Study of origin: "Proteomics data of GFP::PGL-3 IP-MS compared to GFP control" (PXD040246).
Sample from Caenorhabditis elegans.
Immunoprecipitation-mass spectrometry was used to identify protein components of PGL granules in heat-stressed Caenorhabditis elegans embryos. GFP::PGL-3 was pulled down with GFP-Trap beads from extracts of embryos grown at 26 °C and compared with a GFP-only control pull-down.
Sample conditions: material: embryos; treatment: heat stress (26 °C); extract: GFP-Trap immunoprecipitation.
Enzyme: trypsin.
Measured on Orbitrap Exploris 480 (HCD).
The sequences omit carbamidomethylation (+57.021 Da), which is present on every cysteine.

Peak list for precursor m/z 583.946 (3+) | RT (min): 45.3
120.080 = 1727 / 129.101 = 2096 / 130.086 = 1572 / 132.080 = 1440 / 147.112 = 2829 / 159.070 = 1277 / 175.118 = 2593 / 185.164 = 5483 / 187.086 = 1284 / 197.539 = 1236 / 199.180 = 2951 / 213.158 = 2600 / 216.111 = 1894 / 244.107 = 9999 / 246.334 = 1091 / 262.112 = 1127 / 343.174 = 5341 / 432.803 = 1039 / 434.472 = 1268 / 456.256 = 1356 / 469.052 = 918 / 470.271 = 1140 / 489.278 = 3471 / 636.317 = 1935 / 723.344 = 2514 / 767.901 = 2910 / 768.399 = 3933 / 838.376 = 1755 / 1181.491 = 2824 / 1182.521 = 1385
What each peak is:
175.118: y1
185.164: VL-CO internal
213.158: VL internal
216.111: a2
244.107: b2
343.174: b3
456.256: b4
489.278: y4
636.317: y5
723.344: y6
838.376: y7
1181.491: y11
Matches:
1. GWVLLGGNDDSM[Oxidation]TNVR, probability 99%
Theoretical neutral mass: 1748.8152 Da
Backbone bonds with an ion: 9 of 15